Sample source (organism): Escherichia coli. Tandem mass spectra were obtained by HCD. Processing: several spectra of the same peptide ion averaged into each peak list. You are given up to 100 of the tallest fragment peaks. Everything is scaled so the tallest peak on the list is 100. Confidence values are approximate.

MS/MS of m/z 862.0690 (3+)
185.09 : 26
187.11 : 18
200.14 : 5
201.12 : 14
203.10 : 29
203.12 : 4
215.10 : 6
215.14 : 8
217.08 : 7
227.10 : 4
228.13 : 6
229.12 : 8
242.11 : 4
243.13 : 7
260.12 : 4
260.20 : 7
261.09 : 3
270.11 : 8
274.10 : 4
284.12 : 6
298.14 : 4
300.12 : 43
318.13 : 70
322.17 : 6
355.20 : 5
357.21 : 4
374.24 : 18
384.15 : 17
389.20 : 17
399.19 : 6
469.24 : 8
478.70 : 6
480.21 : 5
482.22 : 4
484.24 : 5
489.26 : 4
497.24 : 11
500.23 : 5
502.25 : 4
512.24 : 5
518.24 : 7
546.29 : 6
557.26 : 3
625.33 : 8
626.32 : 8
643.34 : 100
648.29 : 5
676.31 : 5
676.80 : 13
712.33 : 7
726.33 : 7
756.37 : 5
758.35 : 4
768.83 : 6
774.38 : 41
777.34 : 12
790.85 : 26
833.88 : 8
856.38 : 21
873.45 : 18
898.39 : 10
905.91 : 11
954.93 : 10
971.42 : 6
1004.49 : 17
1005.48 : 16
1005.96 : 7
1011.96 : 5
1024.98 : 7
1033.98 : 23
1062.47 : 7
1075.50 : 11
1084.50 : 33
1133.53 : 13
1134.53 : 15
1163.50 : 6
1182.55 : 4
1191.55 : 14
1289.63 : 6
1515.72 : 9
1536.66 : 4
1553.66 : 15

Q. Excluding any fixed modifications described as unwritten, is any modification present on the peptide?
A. Yes - a potassium ion in place of a proton on E9.

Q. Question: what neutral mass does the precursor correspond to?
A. Take the m/z, subtract 1.00728, multiply what remains by 3, and you get 2583.185 Da.

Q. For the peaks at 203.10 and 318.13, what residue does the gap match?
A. Here the gap is 115.03, a match for aspartate (D) with its residue mass of 115.03.

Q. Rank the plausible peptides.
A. TTDVTGTIELPEGVEMVMPGDNIK with a potassium ion in place of a proton (+37.956 Da); the site is not settled (confidence 99%)

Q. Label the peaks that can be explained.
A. y6 = 643.34; b3 = 318.13; b3-H2O = 300.12; y7 = 774.38; y20++ = 1084.50; b2 = 203.10; b2-H2O = 185.09; y19++ = 1033.98; y3 = 374.24; y8 = 873.45; internal DV-CO = 187.11; y9 = 1004.49; internal PGDN = 384.15; y18++ = 1005.48; y10 isotope = 1134.53; internal VT = 201.12; y22++ = 1191.55; y10 = 1133.53; y20-H2O++ = 1075.50; internal PGDNI = 497.24; y16++ = 898.39; y14 = 1515.72; internal VE = 229.12; y6-H2O = 625.33; internal PGD = 270.11; internal TI = 215.14; y2 = 260.20; b5 = 518.24; y18++ isotope = 1005.96; y19-H2O++ = 1024.98; internal TD = 217.08; b4-H2O = 399.19; y12 = 1289.63; y6++ = 322.17; internal DV = 215.10; internal PEG = 284.12; internal NI = 228.13; y5 = 546.29; internal PEGVE = 512.24; internal NI-CO = 200.14; b5-H2O = 500.23; y7-H2O = 756.37; b7 = 676.31; y22-H2O++ = 1182.55; internal TGT-H2O = 242.11; internal PE = 227.10; y3-NH3 = 357.21; internal TGT = 260.12; y14++ = 758.35; y4 = 489.26; b6-H2O = 557.26; internal EM = 261.09

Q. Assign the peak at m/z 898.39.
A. Assignment for m/z 898.39: y16++, i.e. the last 16 residues (ELPEGVEMVMPGDNIK), charge 2+.

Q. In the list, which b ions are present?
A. b2, b3, b5 and b7.